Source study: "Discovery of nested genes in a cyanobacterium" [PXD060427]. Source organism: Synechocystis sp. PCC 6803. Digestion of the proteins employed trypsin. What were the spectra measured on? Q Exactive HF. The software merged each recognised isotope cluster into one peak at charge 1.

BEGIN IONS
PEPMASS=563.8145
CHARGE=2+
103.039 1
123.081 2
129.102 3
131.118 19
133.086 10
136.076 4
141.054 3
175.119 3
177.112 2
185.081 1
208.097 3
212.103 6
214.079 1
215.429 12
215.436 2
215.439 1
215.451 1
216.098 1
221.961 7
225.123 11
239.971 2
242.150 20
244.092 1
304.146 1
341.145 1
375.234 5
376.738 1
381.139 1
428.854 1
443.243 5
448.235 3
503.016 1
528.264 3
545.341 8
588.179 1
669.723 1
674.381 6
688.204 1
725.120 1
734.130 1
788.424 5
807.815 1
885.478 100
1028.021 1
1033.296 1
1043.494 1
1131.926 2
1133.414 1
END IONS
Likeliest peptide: IQPNEGISLR, 0.99
Modified residues: none; Formula: C48H83N15O16; Error: +0.2 ppm; Bonds covered: 6 of 9; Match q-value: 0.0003; Protein match: Glucose-6-phosphate 1-dehydrogenase (zwf, P73411); Observed mass: 1125.614 Da
Peak assignments: {"y1": 175.12, "int(PN)": 212.10, "int(NE-CO)": 216.10, "b2-NH3": 225.12, "b2": 242.15, "int(NE)": 244.09, "int(PNE)": 341.15, "y3": 375.23, "y8²⁺": 443.24, "y5": 545.34, "y6": 674.38, "y7": 788.42, "y8": 885.48}